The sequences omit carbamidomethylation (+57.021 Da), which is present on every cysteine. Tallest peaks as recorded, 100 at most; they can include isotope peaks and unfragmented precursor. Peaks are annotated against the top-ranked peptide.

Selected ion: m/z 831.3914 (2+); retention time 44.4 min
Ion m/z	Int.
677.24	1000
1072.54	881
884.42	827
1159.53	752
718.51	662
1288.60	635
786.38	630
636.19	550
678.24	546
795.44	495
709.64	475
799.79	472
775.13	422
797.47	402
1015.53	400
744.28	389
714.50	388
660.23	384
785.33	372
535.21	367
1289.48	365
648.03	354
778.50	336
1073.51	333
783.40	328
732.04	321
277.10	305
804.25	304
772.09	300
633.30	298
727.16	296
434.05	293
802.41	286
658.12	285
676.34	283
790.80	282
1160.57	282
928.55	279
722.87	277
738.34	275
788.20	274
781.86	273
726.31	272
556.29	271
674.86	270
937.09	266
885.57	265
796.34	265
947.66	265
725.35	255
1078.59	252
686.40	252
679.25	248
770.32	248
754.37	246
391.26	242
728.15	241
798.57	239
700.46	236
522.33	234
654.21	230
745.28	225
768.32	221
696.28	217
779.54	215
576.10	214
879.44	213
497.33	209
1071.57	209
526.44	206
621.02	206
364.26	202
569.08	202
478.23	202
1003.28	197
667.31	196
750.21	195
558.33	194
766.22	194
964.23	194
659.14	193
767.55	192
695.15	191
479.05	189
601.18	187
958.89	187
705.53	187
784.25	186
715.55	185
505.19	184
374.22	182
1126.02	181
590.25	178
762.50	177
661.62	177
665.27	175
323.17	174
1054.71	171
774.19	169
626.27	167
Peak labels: 535.21 -> y5+, 636.19 -> y6+ +T, 783.40 -> y7+ +F, 884.42 -> y8+ +T, 1015.53 -> y9+ +M, 1072.54 -> y10+ +G, 1159.53 -> y11+ +S, 1288.60 -> y12+ +E, 718.51 -> y13++ +M[Oxidation], 775.13 -> y14++ +L, 374.22 -> b3+ +LLM[Oxidation], 590.25 -> b5+ +ES, 778.50 -> b7+ +GM, 879.44 -> b8+ +T, 779.54 -> b7+ isotope, 784.25 -> y7+ isotope, 885.57 -> y8+ isotope, 1073.51 -> y10+ isotope, 1160.57 -> y11+ isotope, 1289.48 -> y12+ isotope
Best hit: LLM[Oxidation]ESGMTFTTSAEK 99%
Mods: oxidation on M3 | Formula: C70H116N16O26S2 | Calculated mass: 1660.7688 Da | Error: -0.3 ppm | Intensity explained: 28% | Cleavages seen: 10 of 14 | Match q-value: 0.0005 | Neutral mass: 1660.768 Da

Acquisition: Species of origin: Trypanosoma cruzi Dm28c. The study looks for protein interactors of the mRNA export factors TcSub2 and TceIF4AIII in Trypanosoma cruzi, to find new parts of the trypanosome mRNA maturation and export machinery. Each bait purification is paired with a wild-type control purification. Conditions of this sample: strain: Dm28c; genotype: wild type. The proteins were cleaved with trypsin. Note that the instrument was LTQ Orbitrap XL ETD. MS2 resolution: low (0.5 m/z tolerance).